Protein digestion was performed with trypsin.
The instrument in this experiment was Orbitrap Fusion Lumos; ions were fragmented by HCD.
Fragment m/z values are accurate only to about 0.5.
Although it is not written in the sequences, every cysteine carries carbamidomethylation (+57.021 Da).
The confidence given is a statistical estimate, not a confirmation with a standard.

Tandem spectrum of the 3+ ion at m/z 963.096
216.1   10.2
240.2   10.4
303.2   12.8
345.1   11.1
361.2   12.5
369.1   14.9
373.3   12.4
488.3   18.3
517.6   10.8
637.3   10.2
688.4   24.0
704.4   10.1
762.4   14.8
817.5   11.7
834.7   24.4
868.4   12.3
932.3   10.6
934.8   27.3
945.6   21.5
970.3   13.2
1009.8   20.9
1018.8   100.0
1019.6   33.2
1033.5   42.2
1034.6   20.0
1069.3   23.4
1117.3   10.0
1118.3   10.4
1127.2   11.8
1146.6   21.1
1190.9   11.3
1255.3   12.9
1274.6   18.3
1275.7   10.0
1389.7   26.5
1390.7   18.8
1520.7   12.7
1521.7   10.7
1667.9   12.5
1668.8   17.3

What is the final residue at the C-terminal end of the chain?
The residue is arginine (R).

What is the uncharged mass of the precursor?
2886.266 Da [(m/z − 1.00728) × 3].

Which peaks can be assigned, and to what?
303.2 [y2 +QR]; 688.4 [y5 +QKE]; 1033.5 [y8 +TED]; 1146.6 [y9 +L]; 1274.6 [y10 +Q]; 1389.7 [y11 +D]; 1520.7 [y12 +M]; 1667.9 [y13 +F]; 834.7 [y13++]; 934.8 [y15++ +AE]; 970.3 [y16++ +A]; 1018.8 [y17++ +P]; 1069.3 [y18++ +T]; 1190.9 [y20++ +EN]; 1255.3 [y21++ +E]; 637.3 [b5]; 361.2 [b3-H2O]; 932.3 [b8-NH3 or y7]; 1034.6 [y8 M+1]; 1275.7 [y10 M+1]; 1390.7 [y11 M+1]; 1521.7 [y12 M+1]

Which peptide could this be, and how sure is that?
1. YSQEENTPAAEFMDQLTEDQKEQR	99%

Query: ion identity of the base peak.
You are looking at y17++ at m/z 1018.8, which corresponds to the last 17 residues (PAAEFMDQLTEDQKEQR), charge 2+.

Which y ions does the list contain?
y2, y5, y8, y9, y10, y11, y12, y13, y15, y16, y17, y18, y20 and y21.

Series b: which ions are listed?
b5.

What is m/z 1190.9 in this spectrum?
mz=1190.9; ion=y20++; description=the last 20 residues (ENTPAAEFMDQLTEDQKEQR), charge 2+